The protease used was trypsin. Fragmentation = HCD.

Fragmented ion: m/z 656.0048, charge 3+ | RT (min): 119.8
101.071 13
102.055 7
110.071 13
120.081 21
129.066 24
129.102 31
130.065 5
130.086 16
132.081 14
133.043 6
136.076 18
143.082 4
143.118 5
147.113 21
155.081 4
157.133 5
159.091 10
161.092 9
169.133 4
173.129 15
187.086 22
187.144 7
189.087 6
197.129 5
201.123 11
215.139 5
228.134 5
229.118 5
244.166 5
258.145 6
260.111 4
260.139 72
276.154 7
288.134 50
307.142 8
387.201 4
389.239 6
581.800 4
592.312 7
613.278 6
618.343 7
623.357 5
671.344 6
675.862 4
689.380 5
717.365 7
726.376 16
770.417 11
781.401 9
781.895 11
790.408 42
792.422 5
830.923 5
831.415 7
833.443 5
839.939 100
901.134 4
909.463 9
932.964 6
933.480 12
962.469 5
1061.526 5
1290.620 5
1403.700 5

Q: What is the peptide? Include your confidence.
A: TWVQTRLGDYQTQLEK (99%)

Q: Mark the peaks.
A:
| m/z | ion |
|---|---|
| 101.071 | immonium Q |
| 102.055 | immonium E |
| 129.102 | y1-H2O |
| 130.086 | y1-NH3 |
| 136.076 | immonium Y |
| 147.113 | y1 |
| 159.091 | immonium W |
| 228.134 | internal VQ |
| 258.145 | y2-H2O |
| 260.139 | a2 |
| 276.154 | y2 |
| 288.134 | b2 |
| 387.201 | b3 |
| 389.239 | y3 |
| 618.343 | y5 |
| 717.365 | y12-H2O²⁺ |
| 726.376 | y12²⁺ |
| 781.401 | y13-H2O²⁺ |
| 781.895 | y13-NH3²⁺ |
| 790.408 | y13²⁺ |
| 839.939 | y14²⁺ |
| 909.463 | y7 |